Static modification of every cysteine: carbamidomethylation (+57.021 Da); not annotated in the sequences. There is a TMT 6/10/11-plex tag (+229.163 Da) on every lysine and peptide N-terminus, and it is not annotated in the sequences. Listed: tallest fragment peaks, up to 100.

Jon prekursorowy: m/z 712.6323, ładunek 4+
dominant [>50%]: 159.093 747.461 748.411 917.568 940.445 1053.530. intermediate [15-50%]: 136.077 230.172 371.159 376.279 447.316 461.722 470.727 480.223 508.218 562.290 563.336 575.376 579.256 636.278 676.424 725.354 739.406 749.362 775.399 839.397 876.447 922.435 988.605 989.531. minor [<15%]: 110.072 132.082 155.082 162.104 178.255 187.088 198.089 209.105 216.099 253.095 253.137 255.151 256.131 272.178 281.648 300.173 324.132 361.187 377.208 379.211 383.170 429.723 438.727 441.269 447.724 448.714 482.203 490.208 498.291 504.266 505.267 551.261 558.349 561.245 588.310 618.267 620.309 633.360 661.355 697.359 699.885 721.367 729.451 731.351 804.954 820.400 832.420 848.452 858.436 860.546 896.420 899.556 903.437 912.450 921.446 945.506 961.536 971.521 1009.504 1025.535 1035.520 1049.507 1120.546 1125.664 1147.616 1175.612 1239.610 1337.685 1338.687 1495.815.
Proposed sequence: M[Oxidation]QGYNTLWLPGTDHAGIATQAK
Reliability: 0.99
Formula: C121[13C]8H201N31[15N]2O37S
Calculated mass: 2846.4791 Da
Matched intensity: 75%
Cleavages seen: 19 of 21
Protein match: Valine--tRNA ligase (valS, B8FVG4)
Species: Desulfitobacterium hafniense
Neutral mass: 2846.500 Da
Ion assignments:
mz,ion
110.072,immonium H
136.077,immonium Y
155.082,internal-PG
159.093,immonium W
198.089,internal-NT-H2O
209.105,internal-HA
216.099,internal-NT
230.172,intact tag
253.095,internal-DH
256.131,internal-PGT
272.178,internal-LW-CO
300.173,internal-LW
324.132,internal-DHA
371.159,internal-PGTD
376.279,y1+
377.208,b1+
379.211,internal-HAGI
441.269,b2-CH4SO+
447.316,y2+
498.291,b3-CH4SO+
505.267,b2+
508.218,internal-PGTDH
558.349,y3-NH3+
562.290,b3+
563.336,y9++
575.376,y3+
579.256,internal-PGTDHA
661.355,b4-CH4SO+
676.424,y4+
697.359,a4+
699.885,y12++
725.354,b4+
729.451,y5-H2O+
739.406,y13-H2O++
747.461,y5+
748.411,y13++
775.399,b5-CH4SO+
804.954,y14++
839.397,b5+
860.546,y6+
876.447,b6-CH4SO+
899.556,y7-H2O+
912.450,a6+
917.568,y7+
921.446,b14-H2O++
922.435,b6-H2O+
940.445,b6+
988.605,y8+
989.531,b7-CH4SO+
1025.535,a7+
1035.520,b7-H2O+
1053.530,b7+
1125.664,y9+
1175.612,b8-CH4SO+
1239.610,b8+
1495.815,y13+

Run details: The biological material was derived from Desulfitobacterium hafniense DCB-2. Sample conditions: strain: DCB-2; material: cells; extract: OFF-Gel peptide fraction; fraction: 09. Digestion enzyme: trypsin. Measured on Orbitrap Fusion Lumos (HCD).